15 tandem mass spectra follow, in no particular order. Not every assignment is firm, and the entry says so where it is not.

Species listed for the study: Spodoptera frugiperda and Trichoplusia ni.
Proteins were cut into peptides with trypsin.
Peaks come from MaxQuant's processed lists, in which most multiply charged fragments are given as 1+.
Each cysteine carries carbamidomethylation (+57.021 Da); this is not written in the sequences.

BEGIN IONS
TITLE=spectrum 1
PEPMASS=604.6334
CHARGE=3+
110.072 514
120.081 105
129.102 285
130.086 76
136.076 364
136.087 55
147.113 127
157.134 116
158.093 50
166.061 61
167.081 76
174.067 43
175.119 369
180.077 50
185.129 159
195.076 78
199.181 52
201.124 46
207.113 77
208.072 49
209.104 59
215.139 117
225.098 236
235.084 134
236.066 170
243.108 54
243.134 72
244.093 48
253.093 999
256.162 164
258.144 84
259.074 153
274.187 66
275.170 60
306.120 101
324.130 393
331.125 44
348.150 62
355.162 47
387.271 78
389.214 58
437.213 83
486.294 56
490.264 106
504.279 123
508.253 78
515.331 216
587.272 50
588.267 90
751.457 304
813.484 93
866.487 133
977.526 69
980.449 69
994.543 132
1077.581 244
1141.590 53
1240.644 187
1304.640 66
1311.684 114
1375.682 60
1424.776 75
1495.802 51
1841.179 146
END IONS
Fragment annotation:
y1 +R: 175.119
y2 +V: 274.187
y3 +L: 387.271
y4 +Q: 515.331
y6 +HV: 751.457
y7 +D: 866.487
y8 +Q: 994.543
y10 +YM[Oxidation]: 1304.640
y11 +A: 1375.682
b2 +DH: 253.093
b3 +A: 324.130
b4 +L: 437.213
b5 +A: 508.253
y1-NH3: 158.093
y8-NH3: 977.526
y9-CH4SO: 1077.581
y10-CH4SO: 1240.644
y11-CH4SO: 1311.684
y13-CH4SO: 1495.802
b2-H2O: 235.084
b3-H2O: 306.120
a2: 225.098
AL-CO internal: 157.134
AL internal: 185.129
HA internal: 209.104
QD internal: 244.093
Imm-H: 110.072
Imm-Y: 136.076
Match: DHALAYM[Oxidation]QDHVQLVR
Estimated confidence: confident
Mass error: -0.0 ppm
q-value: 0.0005
Residues the ladder does not order: D1-H2, Y6-M7, H10-V11

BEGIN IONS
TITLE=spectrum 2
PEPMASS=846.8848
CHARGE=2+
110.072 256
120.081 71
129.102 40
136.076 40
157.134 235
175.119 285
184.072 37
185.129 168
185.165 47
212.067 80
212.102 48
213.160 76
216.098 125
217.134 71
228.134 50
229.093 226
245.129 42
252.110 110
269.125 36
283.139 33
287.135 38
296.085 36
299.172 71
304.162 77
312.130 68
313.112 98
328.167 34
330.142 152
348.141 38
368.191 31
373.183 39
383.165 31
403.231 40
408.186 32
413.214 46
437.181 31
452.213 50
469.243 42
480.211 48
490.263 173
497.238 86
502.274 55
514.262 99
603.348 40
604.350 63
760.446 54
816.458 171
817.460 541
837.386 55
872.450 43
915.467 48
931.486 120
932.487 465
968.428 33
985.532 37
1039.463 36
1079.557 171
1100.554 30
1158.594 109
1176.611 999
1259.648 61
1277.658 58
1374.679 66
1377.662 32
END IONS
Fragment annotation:
y1 +R: 175.119
y3 +M[Oxidation]D: 437.181
b2 +HN: 252.110
y3-CH4SO: 373.183
y8-CH4SO: 872.450
y9-CH4SO: 985.532
y10-CH4SO: 1100.554
y12-CH4SO: 1377.662
b3-H2O: 348.141
Imm-H: 110.072
Imm-Y: 136.076
Match: HNNYDILSALDM[Oxidation]DR
Estimated confidence: tentative

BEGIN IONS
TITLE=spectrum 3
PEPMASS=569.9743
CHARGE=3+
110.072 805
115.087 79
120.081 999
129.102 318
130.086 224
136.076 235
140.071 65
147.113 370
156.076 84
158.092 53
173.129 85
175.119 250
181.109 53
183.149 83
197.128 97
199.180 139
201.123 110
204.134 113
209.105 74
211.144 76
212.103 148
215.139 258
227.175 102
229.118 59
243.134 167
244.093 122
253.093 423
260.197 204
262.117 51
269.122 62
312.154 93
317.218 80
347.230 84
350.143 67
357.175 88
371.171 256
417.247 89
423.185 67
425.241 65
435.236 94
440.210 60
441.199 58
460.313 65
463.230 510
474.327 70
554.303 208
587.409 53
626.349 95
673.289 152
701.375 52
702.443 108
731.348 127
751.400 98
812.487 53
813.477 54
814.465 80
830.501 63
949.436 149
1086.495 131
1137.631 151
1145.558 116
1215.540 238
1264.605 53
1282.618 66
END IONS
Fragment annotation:
y1 +K: 147.113
y2 +I: 260.197
y4 +TI: 474.327
y5 +L: 587.409
y6 +D: 702.443
y7 +Q: 830.501
b2 +HD: 253.093
b3 +P: 350.143
b4 +L: 463.230
b7 +PNG: 731.348
y1-H2O: 129.102
y1-NH3: 130.086
y7-H2O: 812.487
y7-NH3: 813.477
b7-H2O++: 357.175
a4: 435.236
PL-CO internal: 183.149
LT-H2O internal: 197.128
II-CO internal: 199.180
DL-CO internal: 201.123
PL internal: 211.144
PN internal: 212.103
LT internal: 215.139
II internal: 227.175
DL internal: 229.118
QD internal: 244.093
PNG internal: 269.122
Imm-H: 110.072
Imm-F: 120.081
Match: HDPLPNGFQDLTIIK
Estimated confidence: confident
Mass error: +1.1 ppm
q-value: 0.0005
Protein match: SFRICE_001776 (SFRICE_001776, A0A2H1VE74)
Species: Spodoptera frugiperda
Residues the ladder does not order: H1-D2, P5-G7, T12-I13

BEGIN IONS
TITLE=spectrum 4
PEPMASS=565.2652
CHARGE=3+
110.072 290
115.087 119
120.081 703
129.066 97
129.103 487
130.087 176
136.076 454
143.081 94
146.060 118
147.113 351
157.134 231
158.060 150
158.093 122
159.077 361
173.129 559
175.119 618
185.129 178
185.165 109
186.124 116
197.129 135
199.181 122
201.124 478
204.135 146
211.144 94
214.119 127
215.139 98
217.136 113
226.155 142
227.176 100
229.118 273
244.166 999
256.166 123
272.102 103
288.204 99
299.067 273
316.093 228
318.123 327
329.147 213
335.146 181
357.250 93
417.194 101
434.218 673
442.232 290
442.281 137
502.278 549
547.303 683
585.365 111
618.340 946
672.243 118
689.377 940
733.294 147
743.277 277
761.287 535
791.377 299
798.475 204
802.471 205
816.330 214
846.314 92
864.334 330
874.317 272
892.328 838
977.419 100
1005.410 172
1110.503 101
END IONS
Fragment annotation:
y1 +R: 175.119
y2 +C: 335.146
y3 +V: 434.218
y4 +L: 547.303
y5 +A: 618.340
y6 +A: 689.377
b6: 761.287
b7 +M: 892.328
b8 +L: 1005.410
y1-NH3: 158.093
y2-NH3: 318.123
y3-NH3: 417.194
b4-H2O++: 272.102
b5-H2O: 672.243
b6-H2O: 743.277
b7-H2O: 874.317
a6: 733.294
a7: 864.334
a8: 977.419
LAA internal: 256.166
Match: ECDREAMLAALVCR
Estimated confidence: confident
Mass error: -0.5 ppm
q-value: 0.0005
Protein match: RNA helicase (LOC118277106, A0A9R0EQ90)
Species: Spodoptera frugiperda
Residues the ladder does not order: E1-A6

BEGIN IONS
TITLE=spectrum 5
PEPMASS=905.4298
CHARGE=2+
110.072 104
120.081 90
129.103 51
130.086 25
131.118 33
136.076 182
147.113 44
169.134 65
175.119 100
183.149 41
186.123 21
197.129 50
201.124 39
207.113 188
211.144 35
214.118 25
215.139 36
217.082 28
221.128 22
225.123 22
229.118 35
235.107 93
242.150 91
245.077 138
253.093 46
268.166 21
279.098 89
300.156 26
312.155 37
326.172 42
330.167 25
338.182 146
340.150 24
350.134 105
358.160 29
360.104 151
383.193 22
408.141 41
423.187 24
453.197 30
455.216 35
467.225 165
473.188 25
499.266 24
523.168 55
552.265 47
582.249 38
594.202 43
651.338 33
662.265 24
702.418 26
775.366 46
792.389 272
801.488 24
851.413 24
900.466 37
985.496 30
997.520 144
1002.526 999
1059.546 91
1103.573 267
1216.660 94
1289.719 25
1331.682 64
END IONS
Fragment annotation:
y1 +R: 175.119
y2 +Y: 338.182
y3 +E: 467.225
y4 +D: 582.249
y6 +PI: 792.389
y8 +PL: 1002.526
y9 +T: 1103.573
y10 +L: 1216.660
y11 +D: 1331.682
b2 +AY: 235.107
b3 +D: 350.134
b5 +ED: 594.202
y6-NH3: 775.366
y8-NH3: 985.496
a2: 207.113
PL-CO internal: 183.149
LT-H2O internal: 197.129
DL-CO internal: 201.124
PL internal: 211.144
LT internal: 215.139
DE-CO internal: 217.082
DL internal: 229.118
DE internal: 245.077
YD internal: 279.098
DLT-H2O internal: 312.155
PID internal: 326.172
DLT internal: 330.167
EDL-H2O internal: 340.150
EDL internal: 358.160
DED internal: 360.104
YDE internal: 408.141
PIDE internal: 455.216
DEDL internal: 473.188
YDED internal: 523.168
Imm-Y: 136.076
Match: AYDEDLTPLPIDEYR
Estimated confidence: confident
Mass error: -1.0 ppm
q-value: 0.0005
Residues the ladder does not order: A1-Y2, P8-L9, P10-I11

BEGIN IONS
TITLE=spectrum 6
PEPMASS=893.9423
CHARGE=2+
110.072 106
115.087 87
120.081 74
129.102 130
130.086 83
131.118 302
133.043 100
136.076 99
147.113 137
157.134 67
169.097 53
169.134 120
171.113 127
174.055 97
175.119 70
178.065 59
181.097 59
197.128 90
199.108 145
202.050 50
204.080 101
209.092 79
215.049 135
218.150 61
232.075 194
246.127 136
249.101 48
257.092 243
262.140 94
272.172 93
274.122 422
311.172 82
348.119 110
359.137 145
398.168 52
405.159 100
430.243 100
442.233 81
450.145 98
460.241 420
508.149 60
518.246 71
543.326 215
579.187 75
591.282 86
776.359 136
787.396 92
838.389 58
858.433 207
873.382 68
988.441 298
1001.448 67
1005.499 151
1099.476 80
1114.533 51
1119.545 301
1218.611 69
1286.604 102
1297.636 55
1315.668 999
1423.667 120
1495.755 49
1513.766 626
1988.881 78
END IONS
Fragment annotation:
y1 +R: 175.119
y2 +P: 272.172
y4 +GT: 430.243
y5 +I: 543.326
y7 +ED: 787.396
y8 +A: 858.433
y9 +F: 1005.499
y10 +N: 1119.545
y11 +V: 1218.611
y12 +P: 1315.668
y14 +PT: 1513.766
b2 +IC: 274.122
y14-H2O: 1495.755
a2: 246.127
PV-CO internal: 169.134
IG internal: 171.113
PT-H2O internal: 181.097
PV internal: 197.128
PT internal: 199.108
PVN internal: 311.172
CPT internal: 359.137
Imm-F: 120.081
Imm-C(cam): 133.043
Match: ICPTPVNFAEDIGTPR
Estimated confidence: confident
Mass error: -1.1 ppm
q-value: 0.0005
Protein match: LOW QUALITY PROTEIN: titin (LOC118269196, A0A9R0DYC3)
Species: Spodoptera frugiperda
Residues the ladder does not order: I1-C2, P3-T4, E10-D11, G13-T14

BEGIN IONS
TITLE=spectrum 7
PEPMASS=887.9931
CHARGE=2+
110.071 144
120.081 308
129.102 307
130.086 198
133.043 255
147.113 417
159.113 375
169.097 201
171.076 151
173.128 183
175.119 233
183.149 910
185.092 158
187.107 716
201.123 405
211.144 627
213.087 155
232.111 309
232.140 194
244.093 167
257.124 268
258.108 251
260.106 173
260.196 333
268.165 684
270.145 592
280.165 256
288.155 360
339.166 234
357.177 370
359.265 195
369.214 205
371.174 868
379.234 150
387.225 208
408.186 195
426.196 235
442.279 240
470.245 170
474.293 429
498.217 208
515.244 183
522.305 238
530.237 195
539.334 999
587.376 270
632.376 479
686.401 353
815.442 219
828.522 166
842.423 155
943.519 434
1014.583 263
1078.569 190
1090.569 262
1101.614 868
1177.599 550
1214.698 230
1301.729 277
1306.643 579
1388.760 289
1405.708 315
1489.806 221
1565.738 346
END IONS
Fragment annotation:
y1 +K: 147.113
y2 +I: 260.196
y3 +V: 359.265
y4 +D: 474.293
y5 +L: 587.376
y7 +QL: 828.522
y9 +AD: 1014.583
y10 +S: 1101.614
y11 +L: 1214.698
y12 +S: 1301.729
y13 +S: 1388.760
y14 +T: 1489.806
b2 +VS: 187.107
b4 +VT: 387.225
y1-H2O: 129.102
y1-NH3: 130.086
b2-H2O: 169.097
b3-H2O: 268.165
b4-H2O: 369.214
a2: 159.113
SVT-H2O internal: 270.145
SVT internal: 288.155
DQL internal: 357.177
Match: VSVTSSLSADQLLDVIK
Estimated confidence: confident
Mass error: -0.4 ppm
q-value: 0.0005
Protein match: Copper transport protein ATOX1 (LOC118263832, A0A2H1V103)
Species: Spodoptera frugiperda
Residues the ladder does not order: V1-S2, A9-D10, Q11-L12

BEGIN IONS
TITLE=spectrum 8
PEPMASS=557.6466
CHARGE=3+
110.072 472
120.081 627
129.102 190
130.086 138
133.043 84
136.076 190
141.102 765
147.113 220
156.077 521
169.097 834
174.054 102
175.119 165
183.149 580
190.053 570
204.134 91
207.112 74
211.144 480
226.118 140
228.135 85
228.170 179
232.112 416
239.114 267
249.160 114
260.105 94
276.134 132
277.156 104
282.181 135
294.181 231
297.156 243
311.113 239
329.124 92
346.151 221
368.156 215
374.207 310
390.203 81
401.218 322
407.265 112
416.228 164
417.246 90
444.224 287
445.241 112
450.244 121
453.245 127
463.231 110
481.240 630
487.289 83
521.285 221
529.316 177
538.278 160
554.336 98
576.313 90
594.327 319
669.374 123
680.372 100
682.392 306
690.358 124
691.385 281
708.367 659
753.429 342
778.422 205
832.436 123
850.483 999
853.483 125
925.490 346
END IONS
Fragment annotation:
y1 +K: 147.113
y2 +F: 294.181
y3 +L: 407.265
y3++: 204.134
y4 +F: 554.336
y6 +GA: 682.392
y7 +A: 753.429
y8 +P: 850.483
b2 +HT: 239.114
b3 +E: 368.156
b4 +I: 481.240
b5 +L: 594.327
b6 +N: 708.367
y1-H2O: 129.102
y1-NH3: 130.086
y2-NH3: 277.156
b4-H2O: 463.231
b5-H2O: 576.313
b6-H2O: 690.358
b13-H2O++: 680.372
a4: 453.245
PAG internal: 226.118
GAF internal: 276.134
LPA internal: 282.181
PAGA internal: 297.156
PAGAF internal: 444.224
Imm-H: 110.072
Imm-F: 120.081
Match: HTEILNLPAGAFLFK
Estimated confidence: confident
Mass error: -0.7 ppm
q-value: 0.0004
Residues the ladder does not order: H1-T2, G10-A11

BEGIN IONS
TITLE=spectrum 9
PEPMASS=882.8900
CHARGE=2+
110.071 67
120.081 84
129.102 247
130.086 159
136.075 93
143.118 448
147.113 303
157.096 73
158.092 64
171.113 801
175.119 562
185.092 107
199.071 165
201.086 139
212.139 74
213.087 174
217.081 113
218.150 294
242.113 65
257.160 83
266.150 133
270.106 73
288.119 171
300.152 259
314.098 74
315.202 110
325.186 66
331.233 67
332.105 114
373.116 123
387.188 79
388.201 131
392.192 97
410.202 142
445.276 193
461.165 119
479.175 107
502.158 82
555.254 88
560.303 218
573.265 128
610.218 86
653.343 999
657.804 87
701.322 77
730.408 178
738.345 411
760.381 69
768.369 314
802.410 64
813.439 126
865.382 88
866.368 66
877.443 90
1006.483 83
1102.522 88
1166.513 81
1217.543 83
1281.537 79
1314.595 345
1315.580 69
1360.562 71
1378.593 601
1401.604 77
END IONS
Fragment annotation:
y1 +K: 147.113
y2 +A: 218.150
y3 +L: 331.233
y4 +N: 445.276
y5 +D: 560.303
y7 +GI: 730.408
y8 +M[Oxidation]: 877.443
y9 +E: 1006.483
y10 +C: 1166.513
y11 +D: 1281.537
y12 +P: 1378.593
b2 +VA: 171.113
b3 +E: 300.152
b4 +S: 387.188
y1-H2O: 129.102
y1-NH3: 130.086
y8-CH4SO: 813.439
y10-CH4SO: 1102.522
y11-CH4SO: 1217.543
y12-CH4SO: 1314.595
a2: 143.118
AES-H2O internal: 270.106
AES internal: 288.119
PDC internal: 373.116
PDCE internal: 502.158
Match: VAESPDCEM[Oxidation]GIDNLAK
Estimated confidence: confident
Mass error: -2.9 ppm
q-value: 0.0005
Protein match: Rac GTPase-activating protein 1 (LOC118269484, A0A9R0EK64)
Species: Spodoptera frugiperda
Residues the ladder does not order: V1-A2, G10-I11

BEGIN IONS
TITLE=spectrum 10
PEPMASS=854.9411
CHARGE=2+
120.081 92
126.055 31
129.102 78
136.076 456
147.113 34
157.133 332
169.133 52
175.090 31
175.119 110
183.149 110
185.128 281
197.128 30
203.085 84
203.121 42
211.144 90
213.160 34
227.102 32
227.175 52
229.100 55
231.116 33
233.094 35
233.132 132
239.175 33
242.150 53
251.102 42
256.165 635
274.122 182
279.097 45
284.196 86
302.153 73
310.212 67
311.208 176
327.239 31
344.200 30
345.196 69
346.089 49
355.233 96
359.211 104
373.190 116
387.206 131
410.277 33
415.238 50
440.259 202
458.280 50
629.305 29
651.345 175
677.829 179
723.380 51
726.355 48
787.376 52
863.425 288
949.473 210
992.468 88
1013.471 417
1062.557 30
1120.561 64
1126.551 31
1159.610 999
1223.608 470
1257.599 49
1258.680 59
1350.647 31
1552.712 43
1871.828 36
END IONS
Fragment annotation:
y1 +R: 175.119
y4 +PAP: 440.259
y7 +AM[Oxidation]E: 787.376
y9 +PE: 1013.471
y10 +L: 1126.551
y11 +P: 1223.608
b2 +LA: 185.128
b3 +A: 256.165
b4 +M: 387.206
y7-CH4SO: 723.380
y9-CH4SO: 949.473
y10-CH4SO: 1062.557
y11-CH4SO: 1159.610
y12-CH4SO: 1258.680
a2: 157.133
a4: 359.211
AAM internal: 274.122
AMV internal: 302.153
VPL internal: 310.212
AAMV internal: 373.190
Match: LAAMVPLPEAM[Oxidation]EPAPR
Estimated confidence: confident
Mass error: -0.7 ppm
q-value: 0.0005
Residues the ladder does not order: L1-A2, P8-E9, A10-E12, P13-P15

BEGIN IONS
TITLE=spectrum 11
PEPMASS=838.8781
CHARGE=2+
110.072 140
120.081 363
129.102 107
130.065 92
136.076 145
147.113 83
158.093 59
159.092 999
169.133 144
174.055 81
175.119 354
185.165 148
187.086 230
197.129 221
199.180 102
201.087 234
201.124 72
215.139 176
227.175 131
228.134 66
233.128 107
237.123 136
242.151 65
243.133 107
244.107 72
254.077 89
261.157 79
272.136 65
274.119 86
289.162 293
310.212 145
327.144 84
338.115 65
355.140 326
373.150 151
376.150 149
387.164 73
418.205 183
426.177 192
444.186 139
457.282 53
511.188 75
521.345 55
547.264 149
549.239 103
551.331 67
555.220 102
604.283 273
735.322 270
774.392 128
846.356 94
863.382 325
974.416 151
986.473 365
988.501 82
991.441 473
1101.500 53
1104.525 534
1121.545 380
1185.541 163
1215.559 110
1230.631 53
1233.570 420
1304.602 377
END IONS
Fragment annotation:
y1 +R: 175.119
y2 +N: 289.162
y3 +E: 418.205
y4 +W: 604.283
y5 +M: 735.322
y6 +Q: 863.382
y7 +Q: 991.441
y8 +L: 1104.525
y9 +E: 1233.570
y10 +A: 1304.602
b3 +EGW: 373.150
b4 +A: 444.186
y1-NH3: 158.093
y2-NH3: 272.136
y6-NH3: 846.356
y7-NH3: 974.416
y9-H2O: 1215.559
b3-H2O: 355.140
b4-H2O: 426.177
b5-H2O: 555.220
AE internal: 201.087
EL-CO internal: 215.139
LQ internal: 242.151
EL internal: 243.133
GW internal: 244.107
WAE internal: 387.164
Imm-W: 159.092
Match: EGWAELQQMWENR
Estimated confidence: confident
Mass error: +0.2 ppm
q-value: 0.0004
Residues the ladder does not order: E1-W3

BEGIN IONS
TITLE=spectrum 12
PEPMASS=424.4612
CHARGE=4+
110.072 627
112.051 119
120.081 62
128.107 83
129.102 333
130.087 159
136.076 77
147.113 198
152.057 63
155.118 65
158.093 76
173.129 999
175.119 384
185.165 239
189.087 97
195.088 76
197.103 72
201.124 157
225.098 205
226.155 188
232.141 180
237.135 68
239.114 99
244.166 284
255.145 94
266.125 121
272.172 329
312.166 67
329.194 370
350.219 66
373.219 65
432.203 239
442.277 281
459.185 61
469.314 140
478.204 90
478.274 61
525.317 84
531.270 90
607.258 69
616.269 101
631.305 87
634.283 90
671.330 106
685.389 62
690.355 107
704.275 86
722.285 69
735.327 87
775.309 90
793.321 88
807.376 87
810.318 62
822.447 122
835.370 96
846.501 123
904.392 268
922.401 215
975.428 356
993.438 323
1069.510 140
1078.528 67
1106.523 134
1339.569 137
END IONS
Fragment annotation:
y1 +R: 175.119
y2 +P: 272.172
y3 +G: 329.194
y4 +L: 442.277
b2 +TV: 201.124
b8: 835.370
b9 +S: 922.401
b10 +A: 993.438
b11 +L: 1106.523
y1-NH3: 158.093
y2-NH3: 255.145
y3-NH3: 312.166
y5-CH4SO: 525.317
b9-H2O: 904.392
b10-H2O: 975.428
a2: 173.129
a8: 807.376
a11: 1078.528
HG internal: 195.088
SH-CO internal: 197.103
SH internal: 225.098
Imm-H: 110.072
Match: TVSHGESHSALM[Oxidation]LGPR
Estimated confidence: confident
Mass error: -2.9 ppm
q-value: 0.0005
Protein match: Origin recognition complex subunit 4 (LOC118279897, A0A9R0E3U6)
Species: Spodoptera frugiperda
Residues the ladder does not order: T1-V2, S3-H8

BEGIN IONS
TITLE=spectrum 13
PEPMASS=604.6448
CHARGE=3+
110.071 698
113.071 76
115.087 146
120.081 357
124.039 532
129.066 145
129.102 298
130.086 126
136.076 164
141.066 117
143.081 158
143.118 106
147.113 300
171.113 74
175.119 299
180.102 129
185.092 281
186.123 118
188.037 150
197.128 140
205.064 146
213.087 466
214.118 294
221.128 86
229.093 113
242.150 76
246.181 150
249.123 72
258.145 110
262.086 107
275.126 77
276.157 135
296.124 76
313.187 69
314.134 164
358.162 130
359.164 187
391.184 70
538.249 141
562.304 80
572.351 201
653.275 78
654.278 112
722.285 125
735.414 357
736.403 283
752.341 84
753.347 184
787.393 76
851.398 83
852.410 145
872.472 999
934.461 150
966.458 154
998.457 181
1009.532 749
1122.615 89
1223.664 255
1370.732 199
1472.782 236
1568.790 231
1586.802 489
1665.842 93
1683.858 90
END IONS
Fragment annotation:
y1 +R: 175.119
y5: 572.351
y6 +Y: 735.414
y7 +H: 872.472
y8 +H: 1009.532
y9 +L: 1122.615
y10 +T: 1223.664
y11 +F: 1370.732
y13 +DT: 1586.802
y14 +P: 1683.858
b2 +GA: 129.066
y13-H2O: 1568.790
y14-H2O: 1665.842
GL-CO internal: 143.118
GL internal: 171.113
PD-CO internal: 185.092
PD internal: 213.087
TF-CO internal: 221.128
TF internal: 249.123
HH internal: 275.126
PDT-H2O internal: 296.124
PDT internal: 314.134
Imm-H: 110.071
Imm-F: 120.081
Imm-Y: 136.076
Match: GAPDTFTLHHYNGLLR
Estimated confidence: tentative
Also possible: GAPDTFTLHHYNGLIR - tentative
Mass alone cannot separate the I and L versions.

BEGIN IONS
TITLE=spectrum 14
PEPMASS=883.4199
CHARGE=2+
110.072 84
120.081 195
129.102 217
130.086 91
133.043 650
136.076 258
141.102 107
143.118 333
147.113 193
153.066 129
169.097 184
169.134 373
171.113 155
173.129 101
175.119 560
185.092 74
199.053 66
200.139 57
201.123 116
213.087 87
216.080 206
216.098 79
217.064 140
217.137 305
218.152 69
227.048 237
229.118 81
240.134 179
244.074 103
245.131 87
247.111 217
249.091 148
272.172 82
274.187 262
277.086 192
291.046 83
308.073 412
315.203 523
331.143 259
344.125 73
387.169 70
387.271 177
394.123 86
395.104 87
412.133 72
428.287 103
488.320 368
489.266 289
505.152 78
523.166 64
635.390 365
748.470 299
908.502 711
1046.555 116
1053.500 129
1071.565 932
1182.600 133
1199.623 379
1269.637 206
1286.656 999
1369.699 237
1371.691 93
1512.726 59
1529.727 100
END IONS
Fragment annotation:
y1 +K: 147.113
y2 +A: 218.152
y3 +P: 315.203
y4 +L: 428.287
y9: 1046.555
b2 +M[Oxidation]E: 277.086
y1-H2O: 129.102
y1-NH3: 130.086
y2-H2O: 200.139
y2-NH3: 201.123
b2-CH4SO: 213.087
a2: 249.091
Imm-F: 120.081
Match: M[Oxidation]ESENINVEEFLPAK
Estimated confidence: fairly confident
Mass error: +0.7 ppm
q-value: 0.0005
Residues the ladder does not order: M1-E2, S3-I6, N7-F11

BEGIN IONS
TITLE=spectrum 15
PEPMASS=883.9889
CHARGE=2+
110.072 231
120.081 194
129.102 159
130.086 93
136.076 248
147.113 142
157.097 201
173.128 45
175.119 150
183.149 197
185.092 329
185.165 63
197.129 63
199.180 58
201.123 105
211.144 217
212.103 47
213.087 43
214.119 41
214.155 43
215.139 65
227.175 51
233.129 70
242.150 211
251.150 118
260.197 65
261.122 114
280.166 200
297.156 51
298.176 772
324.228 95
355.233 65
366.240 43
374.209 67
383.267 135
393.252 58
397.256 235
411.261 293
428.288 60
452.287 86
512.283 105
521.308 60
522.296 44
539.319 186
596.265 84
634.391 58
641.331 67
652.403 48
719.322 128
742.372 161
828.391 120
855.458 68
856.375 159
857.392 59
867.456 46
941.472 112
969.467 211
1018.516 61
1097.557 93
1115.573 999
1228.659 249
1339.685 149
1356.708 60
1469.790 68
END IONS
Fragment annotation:
y1 +K: 147.113
y2 +L: 260.197
y3 +H: 397.256
y4 +D: 512.283
y5 +E: 641.331
y6 +T: 742.372
y7 +I: 855.458
y8 +Y: 1018.516
y9 +P: 1115.573
y10 +L: 1228.659
y11 +Q: 1356.708
y12 +L: 1469.790
b2 +SP: 185.092
b3 +L: 298.176
b4 +L: 411.261
b5 +Q: 539.319
b6 +L: 652.403
y1-H2O: 129.102
y1-NH3: 130.086
y9-H2O: 1097.557
y11-NH3: 1339.685
b3-H2O: 280.166
b4-H2O: 393.252
b5-H2O: 521.308
b5-NH3: 522.296
b6-H2O: 634.391
a2: 157.097
a4: 383.267
PL-CO internal: 183.149
IT-H2O internal: 197.129
LL-CO internal: 199.180
PL internal: 211.144
LQ-CO internal: 214.155
IT internal: 215.139
LL internal: 227.175
PY-CO internal: 233.129
LQ internal: 242.150
HL internal: 251.150
PY internal: 261.122
PLL internal: 324.228
LLQ internal: 355.233
LPY internal: 374.209
PLLQ internal: 452.287
PYITED internal: 719.322
Imm-H: 110.072
Imm-Y: 136.076
Match: SPLLQLPYITEDHLK
Estimated confidence: confident
Mass error: +1.0 ppm
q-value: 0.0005
Residues the ladder does not order: S1-P2